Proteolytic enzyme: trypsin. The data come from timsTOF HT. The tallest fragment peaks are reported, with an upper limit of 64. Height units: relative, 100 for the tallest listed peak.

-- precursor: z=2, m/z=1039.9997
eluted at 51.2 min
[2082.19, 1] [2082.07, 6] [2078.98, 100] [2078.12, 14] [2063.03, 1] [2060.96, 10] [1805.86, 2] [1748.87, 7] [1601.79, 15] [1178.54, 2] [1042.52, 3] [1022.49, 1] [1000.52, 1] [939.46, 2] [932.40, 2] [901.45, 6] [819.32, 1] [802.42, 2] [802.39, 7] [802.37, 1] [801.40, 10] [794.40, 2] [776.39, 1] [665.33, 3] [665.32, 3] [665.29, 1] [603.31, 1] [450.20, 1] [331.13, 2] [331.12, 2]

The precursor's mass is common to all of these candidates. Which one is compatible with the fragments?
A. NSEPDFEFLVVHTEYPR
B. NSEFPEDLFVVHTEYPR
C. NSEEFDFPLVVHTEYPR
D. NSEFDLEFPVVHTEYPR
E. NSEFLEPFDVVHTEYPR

It's B: NSEFPEDLFVVHTEYPR. Matched b and y ions: 9 for A, 12 for B, 8 for C, 10 for D and 10 for E.

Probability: 0.99
Labelled peaks: [(2078.98, "prec"), (1601.79, "y13"), (801.40, "y13++"), (1748.87, "y14"), (802.39, "y6"), (901.45, "y7"), (665.33, "y5"), (939.46, "y15++"), (1178.54, "b10"), (331.13, "b3"), (932.40, "b8"), (819.32, "b7"), (1000.52, "y8")]